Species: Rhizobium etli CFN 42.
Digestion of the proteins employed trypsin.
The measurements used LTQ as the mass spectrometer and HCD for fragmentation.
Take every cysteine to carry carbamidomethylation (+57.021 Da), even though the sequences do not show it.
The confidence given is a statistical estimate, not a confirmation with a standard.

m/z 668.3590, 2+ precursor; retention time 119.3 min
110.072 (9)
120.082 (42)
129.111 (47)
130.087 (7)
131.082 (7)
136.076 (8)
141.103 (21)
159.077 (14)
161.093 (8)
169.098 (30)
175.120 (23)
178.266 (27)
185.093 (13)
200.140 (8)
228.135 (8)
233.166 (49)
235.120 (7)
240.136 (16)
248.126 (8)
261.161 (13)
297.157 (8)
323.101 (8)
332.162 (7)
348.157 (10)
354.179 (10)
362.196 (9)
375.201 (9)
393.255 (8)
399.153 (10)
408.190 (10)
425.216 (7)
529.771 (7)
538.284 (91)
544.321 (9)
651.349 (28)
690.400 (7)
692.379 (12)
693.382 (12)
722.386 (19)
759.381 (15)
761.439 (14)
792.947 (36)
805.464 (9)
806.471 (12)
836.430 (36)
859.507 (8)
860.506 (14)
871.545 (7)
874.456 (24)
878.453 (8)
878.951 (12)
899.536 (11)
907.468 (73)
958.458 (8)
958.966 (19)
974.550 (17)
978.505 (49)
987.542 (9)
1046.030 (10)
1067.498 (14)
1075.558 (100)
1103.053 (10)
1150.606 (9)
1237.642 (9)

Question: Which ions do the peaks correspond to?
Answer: [(175.12, "y1+ +R"), (375.20, "y3+ +AE"), (651.35, "y5+ +LY"), (722.39, "y6+ +A"), (836.43, "y7+ +N"), (907.47, "y8+ +A"), (978.51, "y9+ +A"), (1075.56, "y10+ +P"), (538.28, "y10++"), (261.16, "b2+ +LF"), (529.77, "y10-NH3++"), (233.17, "a2+"), (141.10, "internal-PA-CO"), (169.10, "internal-PA"), (240.14, "internal-PAA"), (354.18, "internal-PAAN"), (425.22, "internal-PAANA"), (120.08, "immonium F"), (136.08, "immonium Y")]

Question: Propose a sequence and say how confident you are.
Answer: LFPAANALYAER
Estimated probability: 99%

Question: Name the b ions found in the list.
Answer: b2.

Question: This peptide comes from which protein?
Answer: UDP-glucose 4-epimerase protein (RHE_CH03492, Q2K4I8), residues 248 to 259.